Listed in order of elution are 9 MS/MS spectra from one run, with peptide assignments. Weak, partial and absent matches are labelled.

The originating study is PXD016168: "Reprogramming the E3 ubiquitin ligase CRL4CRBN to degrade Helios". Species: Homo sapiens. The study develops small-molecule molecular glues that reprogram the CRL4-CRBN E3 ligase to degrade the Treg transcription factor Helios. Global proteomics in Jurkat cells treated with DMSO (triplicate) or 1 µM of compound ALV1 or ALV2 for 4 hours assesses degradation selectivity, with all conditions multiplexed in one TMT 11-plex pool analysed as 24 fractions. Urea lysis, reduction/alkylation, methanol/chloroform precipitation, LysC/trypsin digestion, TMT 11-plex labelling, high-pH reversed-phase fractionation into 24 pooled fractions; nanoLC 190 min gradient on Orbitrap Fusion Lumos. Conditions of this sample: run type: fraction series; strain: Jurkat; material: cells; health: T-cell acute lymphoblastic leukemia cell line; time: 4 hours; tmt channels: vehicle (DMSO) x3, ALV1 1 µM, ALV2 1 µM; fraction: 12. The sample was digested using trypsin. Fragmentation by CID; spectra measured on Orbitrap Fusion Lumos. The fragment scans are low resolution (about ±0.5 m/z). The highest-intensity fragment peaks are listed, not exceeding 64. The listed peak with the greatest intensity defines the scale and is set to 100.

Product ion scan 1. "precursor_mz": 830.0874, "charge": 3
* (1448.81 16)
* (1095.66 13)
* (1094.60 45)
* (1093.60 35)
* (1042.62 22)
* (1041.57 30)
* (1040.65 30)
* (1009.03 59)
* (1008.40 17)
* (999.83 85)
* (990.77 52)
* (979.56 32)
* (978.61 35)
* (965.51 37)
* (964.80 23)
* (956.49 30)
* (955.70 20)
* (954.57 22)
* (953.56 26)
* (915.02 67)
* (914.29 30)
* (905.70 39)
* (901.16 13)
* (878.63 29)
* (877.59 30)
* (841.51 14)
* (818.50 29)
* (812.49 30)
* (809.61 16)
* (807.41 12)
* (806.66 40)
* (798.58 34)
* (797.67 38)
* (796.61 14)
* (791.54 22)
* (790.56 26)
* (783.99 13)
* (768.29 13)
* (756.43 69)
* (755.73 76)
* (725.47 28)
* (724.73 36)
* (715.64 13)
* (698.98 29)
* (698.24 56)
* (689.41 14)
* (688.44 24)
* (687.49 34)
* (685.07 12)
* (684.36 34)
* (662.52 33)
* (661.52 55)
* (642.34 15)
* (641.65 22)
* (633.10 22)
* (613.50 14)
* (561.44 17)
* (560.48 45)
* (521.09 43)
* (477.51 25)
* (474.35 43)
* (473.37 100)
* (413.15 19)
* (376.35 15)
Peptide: (tmt)-TC(cam)PVHESPSGIDTSETSPK(tmt) with an M+1 precursor [99%]
What each peak is: y2 473.37, b12^2 755.73, b11^2 698.24, y4 661.52, y3 560.48, b7^2 521.09, y2 M+1 474.35, y12^2 724.73, y7 978.61, y8 1093.60, b4 687.49, y6 877.59, b15^2 914.29, b7 1040.65, b6 953.56, y5 790.56, b6^2 477.51, b16^2 964.80, b10^2 641.65, b5^2 413.15, b17^2 1008.40, y3 M+1 561.44, y1 376.35, y15^2 901.16, y13^2 768.29, y12-18^2 715.64

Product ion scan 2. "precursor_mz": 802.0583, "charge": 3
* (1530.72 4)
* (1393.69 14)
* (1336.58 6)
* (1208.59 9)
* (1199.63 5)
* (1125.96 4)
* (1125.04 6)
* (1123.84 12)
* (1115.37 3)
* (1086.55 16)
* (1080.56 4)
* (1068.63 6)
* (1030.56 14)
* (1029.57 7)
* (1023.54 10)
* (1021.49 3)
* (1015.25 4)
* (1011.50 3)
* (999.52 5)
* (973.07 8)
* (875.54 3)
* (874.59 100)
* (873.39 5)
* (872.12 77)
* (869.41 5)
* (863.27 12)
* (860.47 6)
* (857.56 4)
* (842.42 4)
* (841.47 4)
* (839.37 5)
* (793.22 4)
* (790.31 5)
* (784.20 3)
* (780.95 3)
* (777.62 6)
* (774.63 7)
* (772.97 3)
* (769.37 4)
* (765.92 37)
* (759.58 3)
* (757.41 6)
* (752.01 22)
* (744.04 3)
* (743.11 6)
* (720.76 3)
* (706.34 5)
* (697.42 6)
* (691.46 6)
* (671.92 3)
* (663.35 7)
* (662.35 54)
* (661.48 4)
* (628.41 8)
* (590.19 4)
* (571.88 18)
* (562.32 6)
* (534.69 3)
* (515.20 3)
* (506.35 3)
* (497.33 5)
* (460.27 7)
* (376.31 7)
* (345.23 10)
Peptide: (tmt)-N(deam)DSDPTYGQQGHPNTWK(tmt) [99%]
What each peak is: y5 874.59, y13^2 872.12, b4 662.35, b12^2 765.92, y16^2 1030.56, b11 1393.69, y13-18^2 or b14-17^2 863.27, b1 345.23, b7 1023.54, b9 1208.59, y15^2 973.07, b4 M+1 663.35, y1 376.31, b2 460.27, b10 1336.58, b11^2 697.42, y4 777.62, y2 562.32, y10^2 691.46, y7 1068.63, b6 860.47, b12 1530.72, b16^2 1015.25, y5-17 857.56, b8 1080.56, y5 M+1 875.54, y6^2 506.35, y11^2 772.97

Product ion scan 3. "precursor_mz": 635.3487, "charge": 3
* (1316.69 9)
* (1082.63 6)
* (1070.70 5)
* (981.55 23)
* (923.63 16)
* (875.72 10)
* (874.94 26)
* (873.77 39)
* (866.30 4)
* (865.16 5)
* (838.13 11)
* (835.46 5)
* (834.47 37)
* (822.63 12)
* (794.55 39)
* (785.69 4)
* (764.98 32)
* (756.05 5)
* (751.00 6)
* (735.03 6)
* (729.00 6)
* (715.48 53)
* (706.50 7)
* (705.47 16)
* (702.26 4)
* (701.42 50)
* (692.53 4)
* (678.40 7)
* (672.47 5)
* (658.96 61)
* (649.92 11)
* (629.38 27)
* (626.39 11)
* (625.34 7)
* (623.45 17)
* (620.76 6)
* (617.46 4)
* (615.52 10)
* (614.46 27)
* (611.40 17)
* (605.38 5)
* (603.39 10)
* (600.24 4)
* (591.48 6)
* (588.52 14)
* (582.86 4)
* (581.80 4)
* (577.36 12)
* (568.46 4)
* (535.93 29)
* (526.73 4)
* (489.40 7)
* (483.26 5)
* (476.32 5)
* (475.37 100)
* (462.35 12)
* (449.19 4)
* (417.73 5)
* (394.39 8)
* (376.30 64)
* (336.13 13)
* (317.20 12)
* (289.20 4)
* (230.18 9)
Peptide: (tmt)-SPYQEFTD(-h2o)HLVK(tmt) [85%]; other [15%]
What each peak is: y2 475.37, y1 376.30, b9^2 658.96, b10^2 715.48, y11^2 794.55, b5 834.47, b11^2 764.98, y7^2 535.93, precursor-18^3 629.38, b6 981.55, b4 705.47, y6 923.63, y3 588.52, y5 822.63, b3 577.36, y6^2 462.35, b1 317.20, b9-18^2 649.92, b9 1316.69, b7 1082.63, y8-18^2 591.48, y7 1070.70, b11-18^2 756.05, y2 M+1 476.32, b5 M+1 835.46, y8^2 600.24

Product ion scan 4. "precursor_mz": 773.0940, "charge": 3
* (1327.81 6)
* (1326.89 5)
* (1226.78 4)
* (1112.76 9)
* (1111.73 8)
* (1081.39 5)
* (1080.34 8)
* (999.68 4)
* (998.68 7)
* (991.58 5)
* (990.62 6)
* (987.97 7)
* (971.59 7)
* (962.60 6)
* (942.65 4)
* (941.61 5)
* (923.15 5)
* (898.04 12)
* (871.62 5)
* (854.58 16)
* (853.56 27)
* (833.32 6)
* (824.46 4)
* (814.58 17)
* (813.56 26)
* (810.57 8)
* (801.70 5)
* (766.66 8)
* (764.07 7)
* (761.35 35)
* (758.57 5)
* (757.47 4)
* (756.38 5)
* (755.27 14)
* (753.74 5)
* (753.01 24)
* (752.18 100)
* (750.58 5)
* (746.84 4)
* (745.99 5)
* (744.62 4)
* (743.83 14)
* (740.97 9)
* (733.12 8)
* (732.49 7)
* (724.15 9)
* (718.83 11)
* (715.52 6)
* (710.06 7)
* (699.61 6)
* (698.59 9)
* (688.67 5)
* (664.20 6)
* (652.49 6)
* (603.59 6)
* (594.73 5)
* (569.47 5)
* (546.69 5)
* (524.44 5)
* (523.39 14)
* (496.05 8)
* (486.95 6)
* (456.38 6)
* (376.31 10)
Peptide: (tmt)-LLLEN(deam)GAGINTHSNEFK(tmt) with an M+1 precursor [90%]
What each peak is: y12^2 752.18, y5 853.56, b5 813.56, b5 M+1 814.58, y5 M+1 854.58, y2 523.39, y1 376.31, y11^2 724.15, b4 698.59, y6^2 or y12-18^3 496.05, b9 1111.73, b8 998.68, b12^2 732.49, y8^2 603.59, y6 990.62, y3 652.49, b2 456.38, y2 M+1 524.44, y6 M+1 991.58, b3 569.47, b11 1326.89, y10^2 688.67, b7 941.61, b8 M+1 999.68

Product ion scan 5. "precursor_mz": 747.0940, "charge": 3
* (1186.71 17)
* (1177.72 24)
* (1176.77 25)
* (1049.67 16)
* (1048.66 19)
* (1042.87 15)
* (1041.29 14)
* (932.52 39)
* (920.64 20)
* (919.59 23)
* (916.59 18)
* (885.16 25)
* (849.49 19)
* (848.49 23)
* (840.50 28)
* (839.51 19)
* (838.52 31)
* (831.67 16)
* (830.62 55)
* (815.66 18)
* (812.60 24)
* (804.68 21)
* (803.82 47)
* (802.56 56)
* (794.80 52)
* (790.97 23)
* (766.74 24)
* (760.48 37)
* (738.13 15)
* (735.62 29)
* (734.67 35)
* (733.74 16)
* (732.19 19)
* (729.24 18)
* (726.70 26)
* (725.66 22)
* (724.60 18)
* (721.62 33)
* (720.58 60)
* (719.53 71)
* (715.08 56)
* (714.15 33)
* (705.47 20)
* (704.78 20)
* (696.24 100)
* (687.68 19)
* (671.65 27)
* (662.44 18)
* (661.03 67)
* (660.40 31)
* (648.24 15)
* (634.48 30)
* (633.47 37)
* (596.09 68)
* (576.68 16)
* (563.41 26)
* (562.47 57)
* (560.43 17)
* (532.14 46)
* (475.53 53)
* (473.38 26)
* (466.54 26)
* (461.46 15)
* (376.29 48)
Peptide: (tmt)-ALPTLSHIQEAQSAWK(tmt) with an M+1 precursor [45%]; (tmt)-ALPTLSHIQ(deam)EAQSAWK(tmt) [45%]; (tmt)-ALPTLSHIQEAQ(deam)SAWK(tmt) [5%]
What each peak is (first sequence): b11^2 696.24, b9^2 596.09, y2 562.47, b7^2 475.53, y1 376.29, b13^2 803.82, b8^2 532.14, y3 633.47, y10^2 714.15, b10^2 660.40, y2 M+1 563.41, y8 1176.77, b6 812.60, y6 919.59, y5 848.49, b5 725.66, y7 1048.66

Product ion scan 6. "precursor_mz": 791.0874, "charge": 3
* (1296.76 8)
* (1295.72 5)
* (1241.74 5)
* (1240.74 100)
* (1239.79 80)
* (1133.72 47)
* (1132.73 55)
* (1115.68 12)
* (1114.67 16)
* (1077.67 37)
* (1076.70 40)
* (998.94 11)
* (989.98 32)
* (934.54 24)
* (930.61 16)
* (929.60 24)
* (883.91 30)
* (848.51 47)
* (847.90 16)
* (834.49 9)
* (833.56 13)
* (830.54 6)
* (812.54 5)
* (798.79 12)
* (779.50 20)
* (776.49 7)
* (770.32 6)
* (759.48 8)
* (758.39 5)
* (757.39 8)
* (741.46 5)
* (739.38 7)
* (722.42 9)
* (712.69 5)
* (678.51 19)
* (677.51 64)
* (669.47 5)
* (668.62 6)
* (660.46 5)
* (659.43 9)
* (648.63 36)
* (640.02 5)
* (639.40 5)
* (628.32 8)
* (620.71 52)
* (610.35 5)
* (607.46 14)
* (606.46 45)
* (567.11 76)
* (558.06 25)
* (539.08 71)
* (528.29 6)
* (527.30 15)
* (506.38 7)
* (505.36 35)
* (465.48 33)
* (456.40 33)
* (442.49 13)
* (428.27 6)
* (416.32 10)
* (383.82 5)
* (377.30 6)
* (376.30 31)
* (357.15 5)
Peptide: (tmt)-SVPTS(fo)TVFYPSDGVATEK(tmt) [25%]; (tmt)-SVPTST(fo)VFYPSDGVATEK(tmt) [25%]; (tmt)-SVPT(fo)STVFYPSDGVATEK(tmt) [25%]; (tmt)-S(fo)VPTSTVFYPSDGVATEK(tmt) [10%]
What each peak is (first sequence): b9 1239.79, y9^2 567.11, b8^2 539.08, y4 677.51, y9 1132.73, b9^2 620.71, y9 M+1 1133.72, y3 606.46, b8 1076.70, y10^2 648.63, y2 505.36, b7^2 465.48, y1 376.30, b15^2 883.91, y9-18^2 558.06, b7 929.60, y4 M+1 678.51, y9-18 1114.67, b14^2 847.90, y3 M+1 607.46, y6 833.56, b13^2 798.79, y9-18 M+1 1115.68, b17^2 998.94, b2 416.32, y4-18 659.43, y6 M+1 834.49, y5-17 759.48, y2 M+1 506.38, y5 776.49, y1 M+1 377.30, b6 830.54, y10 1295.72, b6-18 812.54, y10-18^2 639.40, b11^2 712.69

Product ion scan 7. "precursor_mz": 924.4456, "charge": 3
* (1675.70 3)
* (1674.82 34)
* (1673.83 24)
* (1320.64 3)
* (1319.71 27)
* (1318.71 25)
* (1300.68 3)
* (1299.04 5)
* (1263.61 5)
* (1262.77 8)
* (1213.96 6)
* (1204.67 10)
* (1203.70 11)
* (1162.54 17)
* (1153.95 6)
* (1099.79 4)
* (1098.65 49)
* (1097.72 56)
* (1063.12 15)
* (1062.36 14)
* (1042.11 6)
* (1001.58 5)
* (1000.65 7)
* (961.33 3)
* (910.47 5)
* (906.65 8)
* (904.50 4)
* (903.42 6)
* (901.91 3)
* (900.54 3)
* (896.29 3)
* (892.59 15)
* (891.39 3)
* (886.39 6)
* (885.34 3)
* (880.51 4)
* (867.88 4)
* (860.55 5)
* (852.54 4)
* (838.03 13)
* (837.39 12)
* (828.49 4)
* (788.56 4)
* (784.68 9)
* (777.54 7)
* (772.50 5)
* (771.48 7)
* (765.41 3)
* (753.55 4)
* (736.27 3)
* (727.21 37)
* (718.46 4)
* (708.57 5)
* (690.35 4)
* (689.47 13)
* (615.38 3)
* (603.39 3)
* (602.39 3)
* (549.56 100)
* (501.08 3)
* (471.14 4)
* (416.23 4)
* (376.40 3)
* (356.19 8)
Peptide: (tmt)-QWAGVDSTEDPEEPPDVSWAVAR with an M+1 precursor [99%]
What each peak is: y10^2 549.56, y10 1097.72, y10 M+1 1098.65, y13^2 727.21, b10 1318.71, b13 1673.83, y6 689.47, b13^2 837.39, b9 1203.70, b9 M+1 1204.67, y14^2 784.68, y8 903.42, b11^2 708.57, b13-18^2 828.49, y7 788.56, y4 416.23, y6 M+1 690.35, b5-18 753.55, y8 M+1 904.50, b3 615.38, y5 602.39, b10-18 1300.68

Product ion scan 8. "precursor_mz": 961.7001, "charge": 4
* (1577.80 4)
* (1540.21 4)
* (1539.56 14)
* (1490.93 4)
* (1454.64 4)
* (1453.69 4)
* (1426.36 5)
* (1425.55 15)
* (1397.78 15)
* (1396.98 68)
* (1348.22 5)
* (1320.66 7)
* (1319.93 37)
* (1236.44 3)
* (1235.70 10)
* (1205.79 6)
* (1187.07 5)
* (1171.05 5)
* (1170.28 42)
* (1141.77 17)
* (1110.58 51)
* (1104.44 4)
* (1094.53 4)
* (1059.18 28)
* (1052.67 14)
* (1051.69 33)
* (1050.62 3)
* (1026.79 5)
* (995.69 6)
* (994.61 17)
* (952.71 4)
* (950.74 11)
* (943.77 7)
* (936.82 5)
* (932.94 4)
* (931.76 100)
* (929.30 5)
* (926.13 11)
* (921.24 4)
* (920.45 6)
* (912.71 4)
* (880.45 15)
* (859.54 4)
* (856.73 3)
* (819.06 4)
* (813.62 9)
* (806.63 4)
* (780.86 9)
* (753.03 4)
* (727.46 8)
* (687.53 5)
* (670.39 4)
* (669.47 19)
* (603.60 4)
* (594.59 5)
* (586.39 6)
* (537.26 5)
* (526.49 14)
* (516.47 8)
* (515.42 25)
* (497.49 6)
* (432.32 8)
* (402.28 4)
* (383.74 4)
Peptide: (tmt)-ATIPGPPMGPGPAMGPEGAANMGTPMMPDNGAVHNDR with an M+1 precursor [80%]; (tmt)-ATIPGPPMGPGPAMGPEGAAN(deam)MGTPMMPDNGAVHNDR [5%]; other [15%]
What each peak is (first sequence): y28^3 931.76, y28^2 1396.98, y34^3 1110.58, y23^2 1170.28, y26^2 1319.93, b9 1051.69, y32^3 1059.18, b3 515.42, b5 669.47, y22^2 1141.77, b8 994.61, y26^3 880.45, y29^2 1425.55, b9 M+1 1052.67, y31^2 1539.56, b9^2 526.49, y29^3 950.74, y24^2 1235.70, b7^2 432.32, y13^2 727.46, b3 M+1 516.47, b11 1205.79, b8 M+1 995.69, y27^2 1348.22, b5 M+1 670.39, b2 402.28, y15^2 806.63, y13 1453.69, y13 M+1 1454.64, y30^2 1490.93, y10 1094.53

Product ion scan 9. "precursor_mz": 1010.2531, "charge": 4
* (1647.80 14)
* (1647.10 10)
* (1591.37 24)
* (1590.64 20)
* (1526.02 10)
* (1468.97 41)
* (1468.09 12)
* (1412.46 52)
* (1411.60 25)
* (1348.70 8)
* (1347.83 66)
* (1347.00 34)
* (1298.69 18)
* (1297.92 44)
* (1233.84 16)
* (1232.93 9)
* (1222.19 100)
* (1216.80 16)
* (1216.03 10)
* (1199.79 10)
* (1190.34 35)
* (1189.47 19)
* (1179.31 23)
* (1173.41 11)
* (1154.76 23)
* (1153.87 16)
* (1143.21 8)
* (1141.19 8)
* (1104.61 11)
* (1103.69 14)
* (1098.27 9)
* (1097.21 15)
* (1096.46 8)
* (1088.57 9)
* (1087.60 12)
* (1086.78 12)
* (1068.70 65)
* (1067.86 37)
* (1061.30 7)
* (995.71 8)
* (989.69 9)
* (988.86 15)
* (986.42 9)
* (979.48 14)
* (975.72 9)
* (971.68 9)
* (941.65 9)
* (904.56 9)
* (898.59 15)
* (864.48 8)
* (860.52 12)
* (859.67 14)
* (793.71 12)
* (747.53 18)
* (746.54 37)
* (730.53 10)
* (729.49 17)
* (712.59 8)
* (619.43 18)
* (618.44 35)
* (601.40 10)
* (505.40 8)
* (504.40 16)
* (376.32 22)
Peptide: (tmt)-C(cam)DIN(deam)GDTPNVDPLTHAALGDASEVEIDELQNQK(tmt) [35%]; (tmt)-C(cam)DINGDTPN(deam)VDPLTHAALGDASEVEIDELQNQK(tmt) [35%]; (tmt)-C(cam)DINGDTPNVDPLTHAALGDASEVEIDELQNQK(tmt) with an M+1 precursor [20%]
What each peak is (first sequence): b23^2 1297.92, y4 746.54, b18^2 1067.86, y3 or b3 618.44, b24^2 1347.00, y24^2 or b25^2 1411.60, y1 376.32, b28^2 1590.64, y4 M+1 747.53, y4-17 729.49, y8 1216.80, y2 504.40, y5 859.67, y7 1103.69, b26^2 or y25^2 1468.09, b19-18^2 1087.60, y7 M+1 1104.61, b29^2 1647.10, y3-17 or b3-17 601.40, b27^2 1526.02, y4-17 M+1 730.53, y6-17 971.68, y30^3 1141.19